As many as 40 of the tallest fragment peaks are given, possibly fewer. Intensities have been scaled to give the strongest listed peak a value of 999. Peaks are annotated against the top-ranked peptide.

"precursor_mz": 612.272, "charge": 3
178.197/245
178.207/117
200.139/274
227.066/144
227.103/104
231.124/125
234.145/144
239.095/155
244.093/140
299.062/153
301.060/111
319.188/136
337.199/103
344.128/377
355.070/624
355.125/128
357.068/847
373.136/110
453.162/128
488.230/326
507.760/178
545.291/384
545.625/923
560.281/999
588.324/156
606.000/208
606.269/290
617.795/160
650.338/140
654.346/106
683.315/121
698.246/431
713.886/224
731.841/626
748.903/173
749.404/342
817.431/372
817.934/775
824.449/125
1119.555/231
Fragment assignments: 560.28 y10++ | 731.84 y13++ | 698.25 b6-H2O+ | 545.29 y5-H2O+ | 344.13 PMD internal | 488.23 y13+++ | 606.27 precursor-H2O+++ | 1119.56 y10+ | 617.80 y11++ | 227.07 b2-NH3+ | 234.15 y2+ | 244.09 b2+ | 650.34 y6+ | 453.16 b4-NH3+ | 355.13 b3-H2O+ | 683.32 y12++ | 373.14 b3+
Best candidate: QDEPMDPEDKSVTEKS - fairly confident
Monoisotopic mass: 1833.7938 Da; Backbone bonds with an ion: 7 of 15; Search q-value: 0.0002; Source protein: Uncharacterized protein (LOC112275912, A0A2K1IJ93); Protein positions: 193-208

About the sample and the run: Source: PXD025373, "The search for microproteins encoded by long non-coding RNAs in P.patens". Species: Physcomitrium patens. Peptidomic mass spectrometry of the moss Physcomitrella patens was used to validate translation of small open reading frames predicted in long non-coding RNAs. Experimental condition: material: gametophore; extract: endogenous peptides. No protease digestion was performed before the peptides were measured. Spectra were acquired by HCD fragmentation; the instrument was Q Exactive HF.